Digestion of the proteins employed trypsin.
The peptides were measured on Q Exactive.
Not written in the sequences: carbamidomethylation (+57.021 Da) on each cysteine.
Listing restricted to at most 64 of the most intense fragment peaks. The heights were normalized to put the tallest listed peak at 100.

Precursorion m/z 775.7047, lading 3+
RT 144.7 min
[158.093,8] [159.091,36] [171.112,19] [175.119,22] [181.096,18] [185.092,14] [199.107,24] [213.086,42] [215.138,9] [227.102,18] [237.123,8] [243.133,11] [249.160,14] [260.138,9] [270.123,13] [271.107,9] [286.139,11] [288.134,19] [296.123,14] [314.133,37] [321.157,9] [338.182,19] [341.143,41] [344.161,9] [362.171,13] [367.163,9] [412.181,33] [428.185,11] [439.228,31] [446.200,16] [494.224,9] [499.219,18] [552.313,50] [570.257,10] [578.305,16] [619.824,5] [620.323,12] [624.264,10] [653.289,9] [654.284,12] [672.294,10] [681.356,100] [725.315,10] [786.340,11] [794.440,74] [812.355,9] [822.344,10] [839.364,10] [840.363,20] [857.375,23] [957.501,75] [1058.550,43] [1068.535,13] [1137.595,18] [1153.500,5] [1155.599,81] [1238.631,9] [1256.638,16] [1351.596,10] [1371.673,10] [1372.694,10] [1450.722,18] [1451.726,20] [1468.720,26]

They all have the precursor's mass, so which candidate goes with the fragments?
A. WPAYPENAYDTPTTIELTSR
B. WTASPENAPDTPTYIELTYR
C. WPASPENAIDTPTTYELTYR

B. Per candidate, the matched b and y ions number 1 for A, 18 for B and 5 for C.

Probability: 99%
Labelled peaks: y1-17 (158.093), immonium W (159.091), internal-TP-28 (171.112), y1 (175.119), internal-TP-18 (181.096), internal-SP (185.092), internal-TP (199.107), internal-PD (213.086), internal-LT (215.138), internal-PE (227.102), internal-IE (243.133), a2 (260.138), b2-18 (270.123), b2 (288.134), internal-SPE-18 (296.123), internal-SPE (314.133), y2-17 (321.157), y2 (338.182), internal-PEN (341.143), internal-PTY-18 (344.161), internal-PTY (362.171), internal-PENA (412.181), y3 (439.228), b4 (446.200), y4 (552.313), y9^2 (578.305), y10-18^2 (619.824), internal-PENAPD (624.264), b6-18 (654.284), b6 (672.294), y5 (681.356), b7 (786.340), y6 (794.440), b8-18 (839.364), b8 (857.375), y7 (957.501), y8 (1058.550), y9-18 (1137.595), y9 (1155.599), y10-18 (1238.631), y10 (1256.638), y11 (1371.673), y12-18 (1450.722), y12-18 isotope (1451.726), y12 (1468.720)